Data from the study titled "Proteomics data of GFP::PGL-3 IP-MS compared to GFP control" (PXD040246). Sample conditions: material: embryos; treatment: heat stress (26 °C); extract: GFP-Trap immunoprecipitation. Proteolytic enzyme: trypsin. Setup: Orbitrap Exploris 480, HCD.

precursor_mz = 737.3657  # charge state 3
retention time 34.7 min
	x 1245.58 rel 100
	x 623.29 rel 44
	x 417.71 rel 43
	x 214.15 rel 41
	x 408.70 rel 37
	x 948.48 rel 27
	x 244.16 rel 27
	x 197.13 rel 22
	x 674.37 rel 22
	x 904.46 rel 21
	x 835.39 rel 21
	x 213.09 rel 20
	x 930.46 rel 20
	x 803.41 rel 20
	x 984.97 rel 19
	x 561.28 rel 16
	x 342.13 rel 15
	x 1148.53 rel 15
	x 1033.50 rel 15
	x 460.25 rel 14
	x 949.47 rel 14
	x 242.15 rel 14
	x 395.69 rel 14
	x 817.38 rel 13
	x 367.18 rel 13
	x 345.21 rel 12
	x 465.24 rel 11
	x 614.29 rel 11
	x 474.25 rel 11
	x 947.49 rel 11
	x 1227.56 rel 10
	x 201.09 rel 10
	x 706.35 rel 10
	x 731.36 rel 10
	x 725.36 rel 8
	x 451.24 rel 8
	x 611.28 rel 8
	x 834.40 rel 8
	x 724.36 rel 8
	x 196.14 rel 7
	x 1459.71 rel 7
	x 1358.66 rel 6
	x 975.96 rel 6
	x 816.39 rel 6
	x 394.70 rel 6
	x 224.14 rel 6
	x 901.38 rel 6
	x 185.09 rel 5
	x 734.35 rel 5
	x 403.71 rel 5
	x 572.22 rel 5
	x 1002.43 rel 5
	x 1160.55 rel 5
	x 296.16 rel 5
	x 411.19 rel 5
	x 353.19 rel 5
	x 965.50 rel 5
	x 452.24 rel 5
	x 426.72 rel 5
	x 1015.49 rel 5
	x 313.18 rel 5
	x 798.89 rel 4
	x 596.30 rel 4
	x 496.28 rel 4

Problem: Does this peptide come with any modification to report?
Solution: No.

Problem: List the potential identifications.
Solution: {"QLAEATHTIPDETELTDTPK": "99%"}

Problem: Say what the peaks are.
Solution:
y11 1245.58
y11^2 623.29
b8-H2O^2 417.71
a2 214.15
b9-NH3 948.48
y2 244.16
y6 674.37
y8 904.46
b8-NH3 835.39
int. PD 213.09
y7 803.41
y18^2 984.97
y5 561.28
int. PDE 342.13
y10 1148.53
y9 1033.50
b2 242.15
b7-H2O^2 367.18
y3 345.21
y11-H2O^2 614.29
b9-H2O^2 474.25
b9-H2O 947.49
y11-H2O 1227.56
int. AE 201.09
precursor-H2O^3 731.36
b8-H2O 834.40
y13 1459.71
y12 1358.66
y18-H2O^2 975.96
b15-H2O^2 816.39
b2-H2O 224.14
int. PD-CO 185.09
int. PDETE 572.22
b11-NH3 1160.55
b3-NH3 296.16
int. ATHT 411.19
b9 965.50
b8^2 426.72
y9-H2O 1015.49
b3 313.18
y14^2 798.89
b6-H2O 596.30